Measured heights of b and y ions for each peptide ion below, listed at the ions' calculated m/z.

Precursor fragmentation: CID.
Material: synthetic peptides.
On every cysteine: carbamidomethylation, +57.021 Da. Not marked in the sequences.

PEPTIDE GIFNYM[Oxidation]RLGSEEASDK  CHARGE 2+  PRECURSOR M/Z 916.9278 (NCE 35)
420.209 25 y4
549.251 50 y5
758.341 50 y13^2
822.348 75 y8
831.875 100 y14^2
843.875 25 b15^2
888.417 25 y15^2
898.424 100 b7
935.432 25 y9
1011.508 50 b8
1284.604 50 b11
1413.647 50 b12
1484.684 25 b13
1686.743 50 b15

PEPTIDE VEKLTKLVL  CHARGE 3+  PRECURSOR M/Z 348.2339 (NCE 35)
132.102 26 y1
229.118 14 b2
231.170 3 y2
286.176 2 b5^2
287.202 1 y5^2
357.213 1 b3
406.766 5 b7^2
407.792 21 y7^2
456.300 48 b8^2
470.297 2 b4
472.349 100 y4
571.345 6 b5
573.397 5 y5
686.481 3 y6
699.440 2 b6
812.524 1 b7

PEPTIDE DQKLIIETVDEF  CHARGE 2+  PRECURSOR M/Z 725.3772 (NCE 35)
244.093 5 b2
295.129 7 y2
372.188 5 b3
410.156 12 y3
471.269 2 b8^2
485.272 12 b4
509.224 9 y4
520.803 7 b9^2
578.316 25 b10^2
598.356 72 b5
603.834 12 y10^2
610.272 70 y5
642.838 100 b11^2
667.864 35 y11^2
711.440 82 b6
739.314 39 y6
840.483 49 b7
852.399 49 y7
941.530 19 b8
965.483 12 y8
1040.599 33 b9
1078.567 14 y9
1155.626 16 b10
1206.662 54 y10
1284.668 7 b11

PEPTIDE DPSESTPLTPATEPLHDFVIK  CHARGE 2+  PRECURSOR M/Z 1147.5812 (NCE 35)
429.162 2 b4
506.334 3 y4
617.241 5 b6
621.361 2 y5
683.872 2 y12^2
734.396 2 y13^2
758.420 2 y6
790.938 1 y14^2
827.378 4 b8
839.464 11 y15^2
889.988 5 y16^2
928.426 12 b9
933.504 6 y17^2
968.556 15 y8
998.025 4 y18^2
1017.986 4 b19^2
1025.479 1 b10
1041.541 9 y19^2
1074.528 7 b20^2
1090.068 100 y20^2
1097.599 5 y9
1198.647 3 y10
1269.684 2 y11
1326.606 2 b13
1366.737 67 y12
1467.784 12 y13
1580.868 2 y14
1673.802 2 b16
1677.921 27 y15
1778.969 2 y16
1788.829 2 b17
1866.001 1 y17

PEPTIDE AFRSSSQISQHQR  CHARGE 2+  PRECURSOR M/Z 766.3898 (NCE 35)
219.113 4 b2
303.178 21 y2
375.214 43 b3
440.236 45 y3
462.246 11 b4
482.746 2 b9^2
535.771 4 y9^2
549.278 11 b5
568.295 15 y4
579.286 15 y10^2
615.305 26 b11^2
636.310 21 b6
655.327 83 y5
657.337 30 y11^2
679.334 55 b12^2
730.871 36 y12^2
877.453 38 b8
896.470 23 y7
964.485 28 b9
983.502 34 y8
1070.534 45 y9
1092.543 60 b10
1157.566 100 y10
1229.602 45 b11
1313.667 4 y11
1357.661 49 b12